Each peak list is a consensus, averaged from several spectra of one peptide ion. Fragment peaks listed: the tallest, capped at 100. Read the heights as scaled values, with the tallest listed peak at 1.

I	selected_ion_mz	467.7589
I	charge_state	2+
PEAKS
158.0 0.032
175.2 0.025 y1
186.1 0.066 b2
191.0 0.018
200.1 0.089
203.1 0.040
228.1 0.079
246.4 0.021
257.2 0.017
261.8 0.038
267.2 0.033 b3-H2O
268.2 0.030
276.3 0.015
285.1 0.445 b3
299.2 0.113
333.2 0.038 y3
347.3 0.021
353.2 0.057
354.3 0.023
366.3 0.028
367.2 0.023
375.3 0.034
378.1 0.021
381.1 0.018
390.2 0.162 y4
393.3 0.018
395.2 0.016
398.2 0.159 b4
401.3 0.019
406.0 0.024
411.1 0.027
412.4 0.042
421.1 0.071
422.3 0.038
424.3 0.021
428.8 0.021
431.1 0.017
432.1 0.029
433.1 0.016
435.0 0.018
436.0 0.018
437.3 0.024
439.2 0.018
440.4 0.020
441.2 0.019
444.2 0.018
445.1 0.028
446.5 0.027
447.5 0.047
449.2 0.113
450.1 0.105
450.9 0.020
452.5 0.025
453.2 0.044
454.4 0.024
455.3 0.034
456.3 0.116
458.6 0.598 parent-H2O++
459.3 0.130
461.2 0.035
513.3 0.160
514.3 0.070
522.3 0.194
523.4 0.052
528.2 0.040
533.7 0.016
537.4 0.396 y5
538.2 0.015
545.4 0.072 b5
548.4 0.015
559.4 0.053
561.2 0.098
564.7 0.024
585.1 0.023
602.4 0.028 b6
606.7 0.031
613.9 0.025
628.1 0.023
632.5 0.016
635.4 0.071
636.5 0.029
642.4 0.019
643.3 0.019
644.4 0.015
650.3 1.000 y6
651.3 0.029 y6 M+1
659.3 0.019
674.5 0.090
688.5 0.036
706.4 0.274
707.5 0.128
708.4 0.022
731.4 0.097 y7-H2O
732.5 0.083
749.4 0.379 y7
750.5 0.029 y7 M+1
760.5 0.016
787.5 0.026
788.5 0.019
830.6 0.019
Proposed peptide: NAVLFGGTR
Assignment confidence: 99%
PTMs: none
Molecular formula: C41H67N13O12
Calculated monoisotopic mass: 933.5032 Da
From protein: Endoplasmic reticulum transmembrane helix translocase (cta4, O14072)
Protein's organism: Schizosaccharomyces pombe
Order not fixed by the main ion series: N1-A2, G7-T8

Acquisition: Species of origin: Schizosaccharomyces pombe. The spectra were recorded with CID fragmentation. Fragment m/z values are accurate only to about 0.5.